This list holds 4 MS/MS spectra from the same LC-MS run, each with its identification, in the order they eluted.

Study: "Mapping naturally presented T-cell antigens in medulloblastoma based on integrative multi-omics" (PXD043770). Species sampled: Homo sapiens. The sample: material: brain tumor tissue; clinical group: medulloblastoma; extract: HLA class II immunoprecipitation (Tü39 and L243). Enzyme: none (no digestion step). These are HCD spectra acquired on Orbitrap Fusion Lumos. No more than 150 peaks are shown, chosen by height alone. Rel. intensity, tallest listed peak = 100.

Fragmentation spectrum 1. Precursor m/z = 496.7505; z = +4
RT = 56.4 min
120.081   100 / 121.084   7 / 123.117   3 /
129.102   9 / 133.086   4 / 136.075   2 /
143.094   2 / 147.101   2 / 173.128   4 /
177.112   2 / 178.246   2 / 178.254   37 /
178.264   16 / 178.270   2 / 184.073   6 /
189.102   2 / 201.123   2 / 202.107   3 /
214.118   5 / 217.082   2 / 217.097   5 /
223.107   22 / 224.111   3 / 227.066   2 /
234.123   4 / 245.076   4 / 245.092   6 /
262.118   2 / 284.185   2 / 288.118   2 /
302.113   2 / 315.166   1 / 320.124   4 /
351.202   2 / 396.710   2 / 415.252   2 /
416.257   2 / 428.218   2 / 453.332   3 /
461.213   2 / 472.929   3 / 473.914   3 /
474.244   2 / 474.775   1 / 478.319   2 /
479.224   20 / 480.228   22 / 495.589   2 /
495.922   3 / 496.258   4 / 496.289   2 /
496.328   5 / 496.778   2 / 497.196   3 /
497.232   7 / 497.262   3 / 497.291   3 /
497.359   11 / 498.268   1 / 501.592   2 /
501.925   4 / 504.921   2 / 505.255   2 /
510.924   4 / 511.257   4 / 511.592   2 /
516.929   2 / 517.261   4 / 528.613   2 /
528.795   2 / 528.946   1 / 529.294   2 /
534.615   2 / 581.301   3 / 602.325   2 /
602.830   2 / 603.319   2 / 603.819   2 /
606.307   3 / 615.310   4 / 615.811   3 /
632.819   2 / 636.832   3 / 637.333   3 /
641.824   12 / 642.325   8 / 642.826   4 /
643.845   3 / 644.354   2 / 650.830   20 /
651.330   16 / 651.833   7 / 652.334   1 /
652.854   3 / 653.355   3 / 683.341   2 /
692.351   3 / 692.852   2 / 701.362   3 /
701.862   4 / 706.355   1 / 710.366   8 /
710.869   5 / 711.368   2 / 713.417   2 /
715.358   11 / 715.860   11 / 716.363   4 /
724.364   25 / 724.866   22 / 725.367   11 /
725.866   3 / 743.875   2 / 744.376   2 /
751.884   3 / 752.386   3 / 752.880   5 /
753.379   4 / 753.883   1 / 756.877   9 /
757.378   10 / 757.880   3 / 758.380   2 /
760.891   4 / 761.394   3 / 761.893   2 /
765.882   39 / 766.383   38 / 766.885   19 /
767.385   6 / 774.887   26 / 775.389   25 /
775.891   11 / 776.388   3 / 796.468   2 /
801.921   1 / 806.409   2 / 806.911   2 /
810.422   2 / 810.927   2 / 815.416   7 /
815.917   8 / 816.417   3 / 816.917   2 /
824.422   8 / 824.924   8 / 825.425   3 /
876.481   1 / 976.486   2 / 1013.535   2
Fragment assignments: 223.11 -> y2 +FG, 756.88 -> y13++, 504.92 -> y13+++, 245.08 -> b2 +ED, 713.42 -> b6, 876.48 -> b7 +Y, 1013.54 -> b8 +H, 615.31 -> b10++ +SE, 650.83 -> b11++ +A, 724.36 -> b12++ +F, 774.89 -> b13++ +T, 516.93 -> b13+++, 824.42 -> b14++ +V, 320.12 -> y3-NH3, 227.07 -> b2-H2O, 606.31 -> b10-H2O++, 641.82 -> b11-H2O++, 715.36 -> b12-H2O++, 765.88 -> b13-H2O++, 815.42 -> b14-H2O++, 217.08 -> a2, 173.13 -> int(TV-CO), 201.12 -> int(TV), 214.12 -> int(VN), 234.12 -> int(NF-CO), 262.12 -> int(NF), 288.12 -> int(SEA), 315.17 -> int(TVN), 120.08 -> imm. F, 136.08 -> imm. Y, 121.08 -> imm. F isotope, 224.11 -> y2 isotope, 505.26 -> y13+++ isotope, 517.26 -> b13+++ isotope, 615.81 -> b10++ isotope, 642.33 -> b11-H2O++ isotope, 642.83 -> b11-H2O++ 2nd isotope, 651.33 -> b11++ isotope, 651.83 -> b11++ 2nd isotope, 652.33 -> b11++ 3rd isotope, 715.86 -> b12-H2O++ isotope, 716.36 -> b12-H2O++ 2nd isotope, 724.87 -> b12++ isotope, 725.37 -> b12++ 2nd isotope, 725.87 -> b12++ 3rd isotope, 757.38 -> y13++ isotope, 757.88 -> y13++ 2nd isotope, 758.38 -> y13++ 3rd isotope, 766.38 -> b13-H2O++ isotope, 766.89 -> b13-H2O++ 2nd isotope, 767.39 -> b13-H2O++ 3rd isotope, 775.39 -> b13++ isotope, 775.89 -> b13++ 2nd isotope, 776.39 -> b13++ 3rd isotope, 815.92 -> b14-H2O++ isotope, 816.42 -> b14-H2O++ 2nd isotope, 816.92 -> b14-H2O++ 3rd isotope, 824.92 -> b14++ isotope, 825.43 -> b14++ 2nd isotope
First choice: EDVKKLYHSEAFTVNFG
ID confidence: 0.99
Theoretical neutral mass: 1982.9738 Da; From protein: Alpha-1-antitrypsin (SERPINA1, P01009)

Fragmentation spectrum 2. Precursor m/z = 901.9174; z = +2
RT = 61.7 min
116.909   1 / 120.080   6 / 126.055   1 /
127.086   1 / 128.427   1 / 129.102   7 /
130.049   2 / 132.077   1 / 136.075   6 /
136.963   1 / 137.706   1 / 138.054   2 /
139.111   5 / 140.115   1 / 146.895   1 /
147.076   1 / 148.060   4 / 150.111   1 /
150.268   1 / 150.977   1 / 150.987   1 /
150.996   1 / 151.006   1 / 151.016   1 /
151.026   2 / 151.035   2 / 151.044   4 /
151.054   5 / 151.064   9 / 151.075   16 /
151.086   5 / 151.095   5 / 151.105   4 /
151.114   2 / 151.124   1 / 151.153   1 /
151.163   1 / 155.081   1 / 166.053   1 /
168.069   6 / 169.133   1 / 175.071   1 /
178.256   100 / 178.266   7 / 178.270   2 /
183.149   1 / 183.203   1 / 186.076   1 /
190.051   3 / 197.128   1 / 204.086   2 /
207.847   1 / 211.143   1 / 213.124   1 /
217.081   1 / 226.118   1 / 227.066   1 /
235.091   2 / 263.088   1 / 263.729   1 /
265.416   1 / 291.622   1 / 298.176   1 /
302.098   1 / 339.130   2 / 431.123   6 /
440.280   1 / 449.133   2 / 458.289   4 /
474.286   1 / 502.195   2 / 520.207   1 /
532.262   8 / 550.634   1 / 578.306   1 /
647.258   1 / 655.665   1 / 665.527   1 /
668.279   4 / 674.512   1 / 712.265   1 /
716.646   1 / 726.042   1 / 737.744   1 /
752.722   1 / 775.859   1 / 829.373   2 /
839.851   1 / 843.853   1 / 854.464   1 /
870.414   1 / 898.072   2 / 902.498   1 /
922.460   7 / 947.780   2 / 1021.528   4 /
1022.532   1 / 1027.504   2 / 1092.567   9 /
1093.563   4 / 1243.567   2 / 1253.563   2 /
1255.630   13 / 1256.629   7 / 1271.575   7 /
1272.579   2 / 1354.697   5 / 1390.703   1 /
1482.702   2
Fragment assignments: 148.06 -> y1 +E, 235.09 -> y2 +S, 532.26 -> y5 +PLS, 922.46 -> y8 +RSF, 1021.53 -> y9 +V, 1092.57 -> y10 +A, 1255.63 -> y11 +Y, 1354.70 -> y12 +V, 302.10 -> b3 +EDG, 449.13 -> b4 +M[+15.9949], 1271.58 -> b11, 130.05 -> y1-H2O, 227.07 -> b2-H2O, 431.12 -> b4-H2O, 1253.56 -> b11-H2O, 217.08 -> a2, 1243.57 -> a11, 298.18 -> int(PLS), 120.08 -> imm. F, 136.08 -> imm. Y, 1022.53 -> y9 isotope, 1093.56 -> y10 isotope, 1256.63 -> y11 isotope, 1272.58 -> b11 isotope
First choice: EDGM[+15.9949]VYAVRSFPLSSE
ID confidence: 0.99
Theoretical neutral mass: 1801.8193 Da; From protein: Cadherin-2 (CDH2, P19022)

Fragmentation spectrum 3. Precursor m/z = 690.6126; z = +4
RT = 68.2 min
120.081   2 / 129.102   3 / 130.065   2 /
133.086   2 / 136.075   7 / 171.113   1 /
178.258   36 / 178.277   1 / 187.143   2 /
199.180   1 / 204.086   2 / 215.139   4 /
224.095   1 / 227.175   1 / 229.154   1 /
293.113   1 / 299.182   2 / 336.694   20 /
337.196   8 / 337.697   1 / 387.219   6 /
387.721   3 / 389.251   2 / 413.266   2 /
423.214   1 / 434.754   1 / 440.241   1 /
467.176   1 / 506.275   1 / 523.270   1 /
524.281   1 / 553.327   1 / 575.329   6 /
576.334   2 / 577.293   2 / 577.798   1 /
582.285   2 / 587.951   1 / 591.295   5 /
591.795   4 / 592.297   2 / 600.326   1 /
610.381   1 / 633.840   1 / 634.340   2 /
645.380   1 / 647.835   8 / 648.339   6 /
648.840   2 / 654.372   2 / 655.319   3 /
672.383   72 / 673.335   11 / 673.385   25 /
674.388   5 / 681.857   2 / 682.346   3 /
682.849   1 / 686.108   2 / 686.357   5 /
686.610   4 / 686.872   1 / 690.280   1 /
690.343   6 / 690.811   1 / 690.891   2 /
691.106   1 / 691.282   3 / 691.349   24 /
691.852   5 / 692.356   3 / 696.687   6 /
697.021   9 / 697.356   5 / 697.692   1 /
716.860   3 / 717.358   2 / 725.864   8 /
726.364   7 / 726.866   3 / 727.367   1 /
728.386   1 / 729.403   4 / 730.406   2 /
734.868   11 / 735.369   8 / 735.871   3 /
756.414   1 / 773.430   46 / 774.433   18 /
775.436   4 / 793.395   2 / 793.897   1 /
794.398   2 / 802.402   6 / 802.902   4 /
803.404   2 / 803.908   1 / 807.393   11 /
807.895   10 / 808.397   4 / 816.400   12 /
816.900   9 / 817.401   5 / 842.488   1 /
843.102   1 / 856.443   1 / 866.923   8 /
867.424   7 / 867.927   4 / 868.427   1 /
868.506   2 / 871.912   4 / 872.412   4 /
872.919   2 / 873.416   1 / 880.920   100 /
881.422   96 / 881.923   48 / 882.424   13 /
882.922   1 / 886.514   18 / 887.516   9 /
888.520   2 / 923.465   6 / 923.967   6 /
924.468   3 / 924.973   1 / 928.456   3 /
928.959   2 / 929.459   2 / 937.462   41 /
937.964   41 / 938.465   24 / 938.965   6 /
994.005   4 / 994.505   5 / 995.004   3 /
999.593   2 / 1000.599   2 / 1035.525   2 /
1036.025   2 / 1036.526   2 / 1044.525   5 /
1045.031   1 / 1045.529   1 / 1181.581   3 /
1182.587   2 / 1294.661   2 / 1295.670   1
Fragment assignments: 389.25 -> y3 +RLT, 575.33 -> y4 +W, 672.38 -> y5 +P, 336.69 -> y5++, 773.43 -> y6 +T, 387.22 -> y6++, 886.51 -> y7 +I, 999.59 -> y8 +I, 299.18 -> b3 +AAR, 600.33 -> b6 +PGF, 728.39 -> b7 +Q, 856.44 -> b8 +Q, 1044.53 -> b10 +TS, 1181.58 -> b11 +H, 591.30 -> b11++, 1294.66 -> b12 +L, 647.84 -> b12++, 734.87 -> b14++ +SS, 816.40 -> b15++ +Y, 880.92 -> b16++ +E, 937.46 -> b17++ +I, 994.01 -> b18++ +I, 696.69 -> b19+++ +T, 843.10 -> b22+++ +PWR, 215.14 -> y2-H2O, 654.37 -> y5-H2O, 868.51 -> y7-H2O, 434.75 -> y7-H2O++, 582.29 -> b11-H2O++, 682.35 -> b13-H2O++, 725.86 -> b14-H2O++, 807.39 -> b15-H2O++, 871.91 -> b16-H2O++, 872.41 -> b16-NH3++, 928.46 -> b17-H2O++, 1035.53 -> b19-H2O++, 686.11 -> prec-H2O++++, 686.36 -> prec-NH3++++, 199.18 -> int(II-CO), 227.18 -> int(II), 293.11 -> int(YE), 440.24 -> int(PWR), 467.18 -> int(SSYE), 553.33 -> int(PWRL), 120.08 -> imm. F, 136.08 -> imm. Y, 337.20 -> y5++ isotope, 337.70 -> y5++ 2nd isotope, 387.72 -> y6++ isotope, 576.33 -> y4 isotope, 591.80 -> b11++ isotope, 592.30 -> b11++ 2nd isotope, 648.34 -> b12++ isotope, 648.84 -> b12++ 2nd isotope, 673.39 -> y5 isotope, 674.39 -> y5 2nd isotope, 682.85 -> b13-H2O++ isotope, 686.61 -> prec-NH3++++ isotope, 697.02 -> b19+++ isotope, 697.36 -> b19+++ 2nd isotope, 697.69 -> b19+++ 3rd isotope, 726.36 -> b14-H2O++ isotope, 726.87 -> b14-H2O++ 2nd isotope, 727.37 -> b14-H2O++ 3rd isotope, 735.37 -> b14++ isotope, 735.87 -> b14++ 2nd isotope, 774.43 -> y6 isotope, 775.44 -> y6 2nd isotope, 807.90 -> b15-H2O++ isotope, 808.40 -> b15-H2O++ 2nd isotope, 816.90 -> b15++ isotope, 817.40 -> b15++ 2nd isotope, 872.92 -> b16-NH3++ isotope, 873.42 -> b16-NH3++ 2nd isotope, 881.42 -> b16++ isotope, 881.92 -> b16++ 2nd isotope, 882.42 -> b16++ 3rd isotope, 887.52 -> y7 isotope, 888.52 -> y7 2nd isotope, 928.96 -> b17-H2O++ isotope, 929.46 -> b17-H2O++ 2nd isotope, 937.96 -> b17++ isotope, 938.47 -> b17++ 2nd isotope, 938.97 -> b17++ 3rd isotope, 994.51 -> b18++ isotope, 995.00 -> b18++ 2nd isotope, 1000.60 -> y8 isotope, 1036.03 -> b19-H2O++ isotope, 1036.53 -> b19-H2O++ 2nd isotope, 1045.53 -> b10 isotope, 1182.59 -> b11 isotope, 1295.67 -> b12 isotope
First choice: AARPGFQQTSHLSSYEIITPWRLT
ID confidence: 0.99
Theoretical neutral mass: 2758.4191 Da; From protein: Disintegrin and metalloproteinase domain-containing protein 9 (ADAM9, Q13443)

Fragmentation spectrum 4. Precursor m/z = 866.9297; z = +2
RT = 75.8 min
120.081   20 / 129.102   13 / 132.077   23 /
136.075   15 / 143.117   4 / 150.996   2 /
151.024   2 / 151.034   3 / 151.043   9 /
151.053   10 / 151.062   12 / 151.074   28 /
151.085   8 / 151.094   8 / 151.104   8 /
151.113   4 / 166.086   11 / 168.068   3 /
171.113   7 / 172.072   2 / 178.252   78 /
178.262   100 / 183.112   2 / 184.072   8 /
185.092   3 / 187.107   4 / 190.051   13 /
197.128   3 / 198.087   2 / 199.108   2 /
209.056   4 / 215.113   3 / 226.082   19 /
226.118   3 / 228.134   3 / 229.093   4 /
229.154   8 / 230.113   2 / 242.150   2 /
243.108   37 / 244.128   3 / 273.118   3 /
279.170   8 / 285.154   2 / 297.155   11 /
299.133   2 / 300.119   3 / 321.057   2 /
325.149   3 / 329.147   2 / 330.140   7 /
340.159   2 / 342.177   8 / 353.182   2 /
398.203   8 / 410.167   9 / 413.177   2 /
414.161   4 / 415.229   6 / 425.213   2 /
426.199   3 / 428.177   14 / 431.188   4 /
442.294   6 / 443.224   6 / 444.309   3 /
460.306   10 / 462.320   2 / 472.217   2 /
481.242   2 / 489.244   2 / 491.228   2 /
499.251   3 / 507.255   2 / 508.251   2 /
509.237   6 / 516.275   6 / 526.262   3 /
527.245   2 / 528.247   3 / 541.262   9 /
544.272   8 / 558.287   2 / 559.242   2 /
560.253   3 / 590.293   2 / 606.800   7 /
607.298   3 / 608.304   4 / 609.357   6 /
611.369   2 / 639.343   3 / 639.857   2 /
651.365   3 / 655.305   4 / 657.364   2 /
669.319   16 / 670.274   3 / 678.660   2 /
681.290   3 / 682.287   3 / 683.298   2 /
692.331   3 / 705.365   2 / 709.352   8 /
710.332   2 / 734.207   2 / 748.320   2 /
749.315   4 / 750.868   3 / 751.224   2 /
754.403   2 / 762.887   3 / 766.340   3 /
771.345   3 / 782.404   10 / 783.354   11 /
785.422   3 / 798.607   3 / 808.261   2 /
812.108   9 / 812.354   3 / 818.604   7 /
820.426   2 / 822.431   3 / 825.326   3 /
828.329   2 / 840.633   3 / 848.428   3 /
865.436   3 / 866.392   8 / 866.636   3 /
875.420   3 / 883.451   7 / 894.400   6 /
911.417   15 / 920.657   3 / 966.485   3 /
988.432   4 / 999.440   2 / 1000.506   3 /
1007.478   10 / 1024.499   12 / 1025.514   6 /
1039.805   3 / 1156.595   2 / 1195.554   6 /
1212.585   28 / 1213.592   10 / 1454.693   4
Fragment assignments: 166.09 -> y1 +F, 279.17 -> y2 +L, 507.26 -> y5 +GNG, 608.30 -> y6 +T, 709.35 -> y7 +T, 822.43 -> y8 +L, 243.11 -> b2 +NQ, 340.16 -> b3 +P, 670.27 -> b6 +DSQ, 783.35 -> b7 +L, 911.42 -> b8 +Q, 1024.50 -> b9 +L, 1454.69 -> b14, 590.29 -> y6-H2O, 692.33 -> y7-NH3, 226.08 -> b2-NH3, 766.34 -> b7-NH3, 894.40 -> b8-NH3, 1007.48 -> b9-NH3, 215.11 -> a2, 229.09 -> int(GNG), 273.12 -> int(TGN), 285.15 -> int(NGL), 300.12 -> int(PDS), 330.14 -> int(TGNG), 342.18 -> int(GNGL), 428.18 -> int(QPDS), 541.26 -> int(PDSQL), 669.32 -> int(PDSQLQ), 120.08 -> imm. F
First choice: NQPDSQLQLTTGNGLF
ID confidence: 0.99
Theoretical neutral mass: 1731.8428 Da; From protein: Alpha-1-antitrypsin (SERPINA1, P01009)